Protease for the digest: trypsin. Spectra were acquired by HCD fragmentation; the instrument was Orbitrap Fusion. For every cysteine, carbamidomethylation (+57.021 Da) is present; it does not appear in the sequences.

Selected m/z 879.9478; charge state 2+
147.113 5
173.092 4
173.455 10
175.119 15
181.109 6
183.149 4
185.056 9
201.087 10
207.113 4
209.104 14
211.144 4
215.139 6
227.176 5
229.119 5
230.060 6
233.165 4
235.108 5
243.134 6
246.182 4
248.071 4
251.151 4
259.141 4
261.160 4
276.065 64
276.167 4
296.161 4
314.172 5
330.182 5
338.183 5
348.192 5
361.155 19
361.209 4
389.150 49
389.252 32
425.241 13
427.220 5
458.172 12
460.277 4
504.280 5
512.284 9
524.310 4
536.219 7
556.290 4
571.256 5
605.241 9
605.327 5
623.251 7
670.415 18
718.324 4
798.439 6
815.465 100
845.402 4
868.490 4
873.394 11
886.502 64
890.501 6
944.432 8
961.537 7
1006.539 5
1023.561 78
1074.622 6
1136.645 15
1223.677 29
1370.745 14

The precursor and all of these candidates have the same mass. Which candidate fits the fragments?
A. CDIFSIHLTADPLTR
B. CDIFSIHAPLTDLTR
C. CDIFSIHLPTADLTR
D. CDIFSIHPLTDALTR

Result: B, CDIFSIHAPLTDLTR. b and y ions matched to peaks: 14 for A, 18 for B, 15 for C and 14 for D.

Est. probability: 99%
Peak assignments: y(7) at 815.465 | y(9) at 1023.561 | b(2) at 276.065 | y(8) at 886.502 | b(3) at 389.150 | y(3) at 389.252 | y(11) at 1223.677 | a(3) at 361.155 | y(10) at 1136.645 | y(1) at 175.119 | internal HA at 209.104 | y(12) at 1370.745 | b(7) at 873.394 | b(5)-H2O at 605.241 | y(9)(2+) at 512.284 | b(8) at 944.432 | b(4) at 536.219 | b(5) at 623.251 | y(7)-NH3 at 798.439 | internal LT at 215.139 | internal HA-CO at 181.109 | y(9)-NH3 at 1006.539 | internal DI at 229.119 | internal FS at 235.108 | y(5) at 605.327 | internal SIH at 338.183 | internal IFS at 348.192 | internal IFS-H2O at 330.182 | internal PLTD at 427.220 | y(4) at 504.280 | internal PL at 211.144 | a(2) at 248.071 | b(6)-H2O at 718.324 | internal FS-CO at 207.113 | a(7) at 845.402 | internal IF at 261.160 | internal PL-CO at 183.149 | y(2)-NH3 at 259.141 | internal IF-CO at 233.165 | y(8)-H2O at 868.490 | y(2) at 276.167 | internal IH at 251.151
Probably co-isolated: EALESGVIAGYPLVDVK/2 at m/z 880.48, with y(1) at 147.113 | b(2) at 201.087 | y(2) at 246.182 | b(3) at 314.172 | y(3) at 361.209 | y(4) at 460.277 | y(6) at 670.415 | y(8) at 890.501 | y(9) at 961.537 | y(10) at 1074.622